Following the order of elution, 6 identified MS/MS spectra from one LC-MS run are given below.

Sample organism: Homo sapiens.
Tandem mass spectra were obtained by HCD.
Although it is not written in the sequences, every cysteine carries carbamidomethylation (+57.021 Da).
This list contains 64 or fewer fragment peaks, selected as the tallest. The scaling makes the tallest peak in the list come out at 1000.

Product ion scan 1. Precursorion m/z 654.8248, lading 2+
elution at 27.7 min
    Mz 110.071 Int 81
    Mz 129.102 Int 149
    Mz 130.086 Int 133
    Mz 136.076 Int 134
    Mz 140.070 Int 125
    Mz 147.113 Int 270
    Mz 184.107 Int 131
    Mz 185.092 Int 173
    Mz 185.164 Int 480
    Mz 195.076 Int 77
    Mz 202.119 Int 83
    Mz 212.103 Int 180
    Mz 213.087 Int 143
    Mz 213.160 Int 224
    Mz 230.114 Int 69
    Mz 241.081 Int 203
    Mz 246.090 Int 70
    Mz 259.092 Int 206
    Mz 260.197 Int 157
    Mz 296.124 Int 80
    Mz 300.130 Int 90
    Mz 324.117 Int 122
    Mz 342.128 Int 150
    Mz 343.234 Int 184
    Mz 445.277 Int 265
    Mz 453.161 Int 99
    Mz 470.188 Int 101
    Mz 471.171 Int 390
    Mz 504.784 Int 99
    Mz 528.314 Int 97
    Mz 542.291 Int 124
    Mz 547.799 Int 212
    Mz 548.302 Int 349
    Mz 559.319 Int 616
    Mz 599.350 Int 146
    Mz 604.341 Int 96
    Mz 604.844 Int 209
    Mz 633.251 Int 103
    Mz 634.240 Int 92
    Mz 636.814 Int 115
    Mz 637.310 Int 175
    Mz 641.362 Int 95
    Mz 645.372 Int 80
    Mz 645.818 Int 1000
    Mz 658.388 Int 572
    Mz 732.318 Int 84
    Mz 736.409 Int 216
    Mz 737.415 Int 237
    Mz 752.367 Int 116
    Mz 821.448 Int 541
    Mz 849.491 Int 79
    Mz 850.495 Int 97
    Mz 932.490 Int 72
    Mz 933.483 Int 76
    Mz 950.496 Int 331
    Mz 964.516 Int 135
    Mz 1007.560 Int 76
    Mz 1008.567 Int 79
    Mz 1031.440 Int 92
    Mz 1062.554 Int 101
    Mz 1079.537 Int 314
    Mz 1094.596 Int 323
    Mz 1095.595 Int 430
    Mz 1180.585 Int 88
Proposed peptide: QTEEYVNGQLK (very high)
Mods: none | Elemental formula: C56H89N15O21 | Backbone bonds with an ion: 9 of 10 | Species: Homo sapiens | Observed mass: 1307.635 Da
Annotation:
precursor-H2O 2+: 645.818
y5: 559.319
y6: 658.388
y7: 821.448
b4-NH3: 471.171
y8: 950.496
y9: 1079.537
y1: 147.113
y4: 445.277
internal EE: 259.092
internal EE-H2O: 241.081
b2-H2O: 212.103
y2: 260.197
b3-NH3: 342.128
y1-H2O: 129.102
b2-NH3: 213.087
imm Y: 136.076
y1-NH3: 130.086
y5-NH3: 542.291
b5-H2O: 633.251
b4-H2O: 470.188
y6-NH3: 641.362
b9-H2O: 1031.440
b5-NH3: 634.240
internal NGQ: 300.130
y10: 1180.585
b6-H2O: 732.318
a2: 202.119
y8-H2O: 932.490
b2: 230.114

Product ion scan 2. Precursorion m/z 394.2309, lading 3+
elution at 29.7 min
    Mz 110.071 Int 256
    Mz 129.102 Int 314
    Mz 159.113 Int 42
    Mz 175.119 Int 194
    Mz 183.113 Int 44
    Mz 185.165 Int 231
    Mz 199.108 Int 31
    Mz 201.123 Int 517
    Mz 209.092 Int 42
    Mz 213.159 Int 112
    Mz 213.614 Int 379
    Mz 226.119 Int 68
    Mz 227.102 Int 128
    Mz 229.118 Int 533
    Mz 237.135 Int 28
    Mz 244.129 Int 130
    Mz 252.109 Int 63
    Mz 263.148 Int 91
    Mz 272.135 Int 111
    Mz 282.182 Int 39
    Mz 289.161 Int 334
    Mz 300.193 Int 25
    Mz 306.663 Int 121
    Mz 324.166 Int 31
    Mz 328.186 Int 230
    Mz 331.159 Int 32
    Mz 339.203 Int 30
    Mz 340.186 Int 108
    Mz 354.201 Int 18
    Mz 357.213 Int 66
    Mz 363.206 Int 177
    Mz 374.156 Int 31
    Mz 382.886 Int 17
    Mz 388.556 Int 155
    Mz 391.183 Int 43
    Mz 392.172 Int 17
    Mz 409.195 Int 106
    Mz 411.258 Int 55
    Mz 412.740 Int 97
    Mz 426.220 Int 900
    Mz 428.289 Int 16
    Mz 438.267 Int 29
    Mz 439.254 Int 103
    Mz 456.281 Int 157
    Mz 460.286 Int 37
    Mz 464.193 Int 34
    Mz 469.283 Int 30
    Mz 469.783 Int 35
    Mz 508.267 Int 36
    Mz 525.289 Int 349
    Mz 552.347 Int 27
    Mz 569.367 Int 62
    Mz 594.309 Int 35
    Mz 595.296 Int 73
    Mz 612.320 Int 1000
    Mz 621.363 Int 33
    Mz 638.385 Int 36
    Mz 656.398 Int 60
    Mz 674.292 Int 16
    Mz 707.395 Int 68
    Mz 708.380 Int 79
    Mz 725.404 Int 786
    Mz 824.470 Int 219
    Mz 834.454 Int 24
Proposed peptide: KDLVLSVHNR (very high)
Mods: none | Elemental formula: C51H89N17O15 | Backbone bonds with an ion: 8 of 9 | Species: Homo sapiens | Observed mass: 1179.671 Da
Annotation:
y5: 612.320
y3: 426.220
y6: 725.404
internal DL: 229.118
internal LS: 201.123
y3 2+: 213.614
y4: 525.289
y2: 289.161
imm H: 110.071
internal LV-CO: 185.165
internal DLV: 328.186
y7: 824.470
y1: 175.119
y6 2+: 363.206
b4: 456.281
precursor-NH3 3+: 388.556
b2: 244.129
b2-NH3: 227.102
y5 2+: 306.663
internal LV: 213.159
y2-NH3: 272.135
b3-NH3: 340.186
y3-NH3: 409.195
b4-NH3: 439.254
y7 2+: 412.740
y4 2+: 263.148
y6-NH3: 708.380
y5-NH3: 595.296
y6-H2O: 707.395
b2-H2O: 226.119
b3: 357.213
internal HN: 252.109
b5: 569.367
b6: 656.398
internal LS-H2O: 183.113
internal VLS-H2O: 282.182
b6-H2O: 638.385
y4-NH3: 508.267
y5-H2O: 594.309
y8 2+ 13C: 469.783
internal SVH: 324.166
b3-H2O: 339.203
y8 2+: 469.283
b4-H2O: 438.267
internal VH: 237.135
internal VLS: 300.193
y6-H2O 2+: 354.201
a4: 428.289

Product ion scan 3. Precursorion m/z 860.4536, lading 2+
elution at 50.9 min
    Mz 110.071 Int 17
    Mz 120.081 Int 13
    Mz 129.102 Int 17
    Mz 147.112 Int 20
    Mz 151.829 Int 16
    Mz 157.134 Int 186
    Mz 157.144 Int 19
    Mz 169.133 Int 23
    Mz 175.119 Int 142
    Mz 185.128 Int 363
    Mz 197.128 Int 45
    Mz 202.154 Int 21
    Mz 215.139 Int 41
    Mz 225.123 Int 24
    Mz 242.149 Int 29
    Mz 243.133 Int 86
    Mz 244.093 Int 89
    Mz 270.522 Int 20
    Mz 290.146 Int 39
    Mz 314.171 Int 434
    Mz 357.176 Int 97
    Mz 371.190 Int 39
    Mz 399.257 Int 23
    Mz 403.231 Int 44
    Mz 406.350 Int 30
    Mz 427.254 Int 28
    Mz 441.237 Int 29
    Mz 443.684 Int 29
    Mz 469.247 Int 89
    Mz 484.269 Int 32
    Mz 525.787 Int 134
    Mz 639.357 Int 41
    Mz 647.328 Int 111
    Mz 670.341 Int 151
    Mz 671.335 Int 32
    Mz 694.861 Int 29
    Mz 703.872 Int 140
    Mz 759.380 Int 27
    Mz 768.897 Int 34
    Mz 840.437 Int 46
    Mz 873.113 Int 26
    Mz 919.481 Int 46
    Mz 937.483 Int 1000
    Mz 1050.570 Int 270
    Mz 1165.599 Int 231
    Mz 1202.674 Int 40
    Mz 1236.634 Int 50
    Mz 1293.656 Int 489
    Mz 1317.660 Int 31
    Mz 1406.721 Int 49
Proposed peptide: ALEIGADLPSNHVIDR (very high)
Mods: none | Elemental formula: C74H122N22O25 | Backbone bonds with an ion: 12 of 15 | Species: Homo sapiens | Observed mass: 1718.893 Da
Annotation:
y8: 937.483
y12: 1293.656
b3: 314.171
b2: 185.128
y9: 1050.570
y10: 1165.599
a2: 157.134
b7: 670.341
y1: 175.119
y13 2+: 703.872
y9 2+: 525.787
y12 2+: 647.328
internal IGAD: 357.176
y8 2+: 469.247
internal GAD: 244.093
internal LE: 243.133
y11: 1236.634
y13: 1406.721
y8-H2O: 919.481
y7: 840.437
y3: 403.231
internal LE-CO: 215.139
y5: 639.357
internal EIGA: 371.190
y2: 290.146
b5: 484.269
b13: 1317.660
y13-H2O 2+: 694.861
internal IGA: 242.149
b4: 427.254
y14-H2O 2+: 759.380
internal LE-H2O: 225.123
a4: 399.257
imm H: 110.071

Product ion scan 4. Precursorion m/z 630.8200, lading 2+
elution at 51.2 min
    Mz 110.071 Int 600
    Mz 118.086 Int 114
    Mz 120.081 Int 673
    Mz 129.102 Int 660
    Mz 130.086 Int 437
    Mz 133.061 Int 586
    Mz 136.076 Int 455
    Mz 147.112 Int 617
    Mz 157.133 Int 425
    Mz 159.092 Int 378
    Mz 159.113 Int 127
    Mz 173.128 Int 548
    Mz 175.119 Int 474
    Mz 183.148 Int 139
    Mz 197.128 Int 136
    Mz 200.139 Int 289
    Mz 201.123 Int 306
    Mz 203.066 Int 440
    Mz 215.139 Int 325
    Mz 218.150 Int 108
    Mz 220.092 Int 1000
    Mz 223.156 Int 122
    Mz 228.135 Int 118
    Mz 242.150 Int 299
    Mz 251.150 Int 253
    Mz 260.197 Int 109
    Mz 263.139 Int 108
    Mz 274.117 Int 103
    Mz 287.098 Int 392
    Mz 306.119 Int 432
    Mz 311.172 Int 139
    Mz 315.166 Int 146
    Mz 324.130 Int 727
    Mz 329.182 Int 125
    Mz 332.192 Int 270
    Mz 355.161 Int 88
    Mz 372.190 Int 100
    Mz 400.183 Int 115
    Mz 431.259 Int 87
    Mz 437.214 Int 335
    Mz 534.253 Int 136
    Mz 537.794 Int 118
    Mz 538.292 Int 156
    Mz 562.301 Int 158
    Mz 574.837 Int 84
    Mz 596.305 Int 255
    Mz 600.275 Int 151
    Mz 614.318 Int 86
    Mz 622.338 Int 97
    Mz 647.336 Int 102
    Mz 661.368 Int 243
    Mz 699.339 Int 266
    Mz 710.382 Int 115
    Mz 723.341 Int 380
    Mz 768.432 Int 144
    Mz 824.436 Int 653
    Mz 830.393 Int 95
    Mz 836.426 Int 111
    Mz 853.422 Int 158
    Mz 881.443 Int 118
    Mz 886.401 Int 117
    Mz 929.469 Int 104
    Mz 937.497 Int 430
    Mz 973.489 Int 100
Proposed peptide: GEHLYVMVNAK (very high)
Mods: none | Elemental formula: C56H89N15O16S | Backbone bonds with an ion: 9 of 10 | Species: Homo sapiens | Observed mass: 1259.625 Da
Annotation:
b3: 324.130
y1-H2O: 129.102
y7: 824.436
y1: 147.112
imm H: 110.071
imm Y: 136.076
y1-NH3: 130.086
b3-H2O: 306.119
b4: 437.214
y2-NH3: 201.123
y2-H2O: 200.139
y3: 332.192
b6: 699.339
y6: 661.368
y5: 562.301
y9 2+ 13C: 538.292
b5: 600.275
y3-NH3: 315.166
y9 2+: 537.794
y2: 218.150
b7: 830.393
y4: 431.259

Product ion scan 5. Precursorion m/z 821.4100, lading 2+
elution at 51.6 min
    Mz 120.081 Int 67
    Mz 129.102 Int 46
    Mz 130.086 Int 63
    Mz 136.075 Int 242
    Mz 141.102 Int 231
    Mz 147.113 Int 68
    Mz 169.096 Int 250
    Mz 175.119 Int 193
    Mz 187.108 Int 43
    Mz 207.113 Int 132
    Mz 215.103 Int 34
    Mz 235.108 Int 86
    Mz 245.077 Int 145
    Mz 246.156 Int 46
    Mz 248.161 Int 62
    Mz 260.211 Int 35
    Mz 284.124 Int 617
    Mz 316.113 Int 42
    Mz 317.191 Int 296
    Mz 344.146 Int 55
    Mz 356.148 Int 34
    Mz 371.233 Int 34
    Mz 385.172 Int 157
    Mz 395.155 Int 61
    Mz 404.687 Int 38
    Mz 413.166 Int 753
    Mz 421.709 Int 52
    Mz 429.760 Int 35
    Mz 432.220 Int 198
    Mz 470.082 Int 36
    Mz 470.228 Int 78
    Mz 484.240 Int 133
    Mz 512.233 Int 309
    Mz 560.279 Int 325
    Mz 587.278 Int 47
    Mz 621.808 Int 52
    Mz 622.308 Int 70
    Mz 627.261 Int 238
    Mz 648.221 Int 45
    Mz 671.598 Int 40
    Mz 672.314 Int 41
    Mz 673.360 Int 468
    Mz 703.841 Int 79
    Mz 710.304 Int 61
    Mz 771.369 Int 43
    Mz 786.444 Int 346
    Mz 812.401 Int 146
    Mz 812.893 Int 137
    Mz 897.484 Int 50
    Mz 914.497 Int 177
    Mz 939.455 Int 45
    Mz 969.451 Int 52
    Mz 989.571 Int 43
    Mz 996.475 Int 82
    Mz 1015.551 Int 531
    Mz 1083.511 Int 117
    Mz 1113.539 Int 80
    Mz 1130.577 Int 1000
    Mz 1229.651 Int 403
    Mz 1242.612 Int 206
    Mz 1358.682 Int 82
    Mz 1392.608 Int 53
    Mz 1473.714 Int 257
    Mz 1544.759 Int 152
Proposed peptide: PADEVDTQLLQDAAR (very high)
Mods: none | Elemental formula: C68H112N20O27 | Backbone bonds with an ion: 14 of 14 | Species: Homo sapiens | Observed mass: 1640.805 Da
Annotation:
y10: 1130.577
b4: 413.166
b3: 284.124
y9: 1015.551
y6: 673.360
y11: 1229.651
y7: 786.444
y5: 560.279
b5: 512.233
y3: 317.191
y13: 1473.714
b2: 169.096
b6: 627.261
a2: 141.102
y4: 432.220
y1: 175.119
y8: 914.497
a4: 385.172
y14: 1544.759
precursor-H2O 2+: 812.401
internal DE: 245.077
precursor-NH3 2+: 812.893
a5: 484.240
y12: 1358.682
y10-NH3: 1113.539
b7-H2O: 710.304
b4-H2O: 395.155
internal DEV: 344.146
b9: 969.451
y8-NH3: 897.484
y2: 246.156
internal VD-CO: 187.108
internal ADE: 316.113
internal VD: 215.103

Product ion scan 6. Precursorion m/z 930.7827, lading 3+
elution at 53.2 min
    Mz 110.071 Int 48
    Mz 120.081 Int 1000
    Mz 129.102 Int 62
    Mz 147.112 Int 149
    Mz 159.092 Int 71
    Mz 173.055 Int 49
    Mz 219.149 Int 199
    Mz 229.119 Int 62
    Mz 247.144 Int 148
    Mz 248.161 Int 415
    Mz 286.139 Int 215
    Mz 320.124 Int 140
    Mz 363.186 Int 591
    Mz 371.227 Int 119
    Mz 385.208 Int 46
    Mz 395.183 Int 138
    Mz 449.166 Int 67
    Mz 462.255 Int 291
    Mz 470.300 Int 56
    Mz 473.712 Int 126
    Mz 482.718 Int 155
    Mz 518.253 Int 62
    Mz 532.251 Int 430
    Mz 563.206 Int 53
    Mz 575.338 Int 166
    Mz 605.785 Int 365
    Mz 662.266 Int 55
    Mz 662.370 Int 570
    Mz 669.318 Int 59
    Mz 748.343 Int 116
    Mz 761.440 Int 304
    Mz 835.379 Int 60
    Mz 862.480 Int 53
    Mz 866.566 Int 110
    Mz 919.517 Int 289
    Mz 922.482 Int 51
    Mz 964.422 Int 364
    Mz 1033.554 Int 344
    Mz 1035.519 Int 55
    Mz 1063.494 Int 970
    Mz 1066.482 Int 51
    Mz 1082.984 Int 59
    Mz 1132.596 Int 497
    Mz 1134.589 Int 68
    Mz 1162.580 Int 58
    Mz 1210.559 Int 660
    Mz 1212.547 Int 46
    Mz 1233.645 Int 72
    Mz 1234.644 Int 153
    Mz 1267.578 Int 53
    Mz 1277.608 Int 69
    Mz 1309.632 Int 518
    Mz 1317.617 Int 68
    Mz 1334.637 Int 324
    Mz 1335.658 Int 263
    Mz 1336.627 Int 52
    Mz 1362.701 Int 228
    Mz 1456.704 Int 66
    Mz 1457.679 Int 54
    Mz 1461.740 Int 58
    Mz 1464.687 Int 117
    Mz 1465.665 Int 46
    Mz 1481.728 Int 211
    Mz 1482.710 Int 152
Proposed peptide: AWHPQQSEVFVFGDENGTVSLVDTK (very high)
Mods: none | Elemental formula: C125H184N32O41 | Backbone bonds with an ion: 20 of 24 | Species: Homo sapiens | Observed mass: 2789.326 Da
Annotation:
imm F: 120.081
b9: 1063.494
b10: 1210.559
y3: 363.186
y6: 662.370
b11: 1309.632
b9 2+: 532.251
y2: 248.161
b10 2+: 605.785
b8: 964.422
y10: 1033.554
y13: 1334.637
y7: 761.440
y4: 462.255
y9: 919.517
y14: 1481.728
internal VF-CO: 219.149
y5: 575.338
b8 2+: 482.718
y1: 147.112
internal VF: 247.144
internal FGD: 320.124
b3: 395.183
b8-H2O 2+: 473.712
y14-NH3: 1464.687
b6: 748.343
imm W: 159.092
y12: 1277.608
y13-NH3: 1317.617
internal FGDE: 449.166
b12: 1456.704
internal EV: 229.119
y1-H2O: 129.102
b7: 835.379
internal PQQSEV: 669.318
y11: 1162.580
y8: 862.480
internal GD: 173.055
imm H: 110.071